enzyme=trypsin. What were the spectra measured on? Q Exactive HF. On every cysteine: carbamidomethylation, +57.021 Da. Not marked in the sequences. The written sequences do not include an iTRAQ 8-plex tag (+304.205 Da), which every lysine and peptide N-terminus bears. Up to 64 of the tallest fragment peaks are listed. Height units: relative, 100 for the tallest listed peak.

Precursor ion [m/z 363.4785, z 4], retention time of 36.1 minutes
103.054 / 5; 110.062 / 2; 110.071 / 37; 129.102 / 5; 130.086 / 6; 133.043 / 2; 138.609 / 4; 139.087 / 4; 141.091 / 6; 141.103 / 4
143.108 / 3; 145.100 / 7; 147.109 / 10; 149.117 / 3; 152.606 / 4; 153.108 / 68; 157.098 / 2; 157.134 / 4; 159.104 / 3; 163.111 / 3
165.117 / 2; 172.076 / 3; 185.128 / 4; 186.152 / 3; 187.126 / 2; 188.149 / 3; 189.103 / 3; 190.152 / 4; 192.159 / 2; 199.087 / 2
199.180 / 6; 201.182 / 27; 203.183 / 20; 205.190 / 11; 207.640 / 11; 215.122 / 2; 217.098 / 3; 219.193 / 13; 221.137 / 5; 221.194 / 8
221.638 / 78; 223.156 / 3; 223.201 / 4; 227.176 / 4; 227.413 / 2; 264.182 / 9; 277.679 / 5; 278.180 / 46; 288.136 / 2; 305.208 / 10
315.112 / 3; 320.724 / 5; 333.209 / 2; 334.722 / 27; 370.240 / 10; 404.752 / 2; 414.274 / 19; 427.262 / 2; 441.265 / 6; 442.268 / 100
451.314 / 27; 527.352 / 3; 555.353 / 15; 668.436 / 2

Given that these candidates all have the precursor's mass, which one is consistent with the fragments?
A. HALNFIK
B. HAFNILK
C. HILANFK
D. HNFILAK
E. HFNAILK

(C)

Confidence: 99%
Identified fragments:
442.27 → b1
221.64 → b1 2+
278.18 → b2 2+
110.07 → imm H
334.72 → b3 2+
451.31 → y1
414.27 → a1
555.35 → b2
305.21 → tag ion
370.24 → b4 2+
199.18 → internal-IL-CO
227.18 → internal-IL
157.13 → internal-LA-CO
185.13 → internal-LA
527.35 → a2
427.26 → b5 2+
668.44 → b3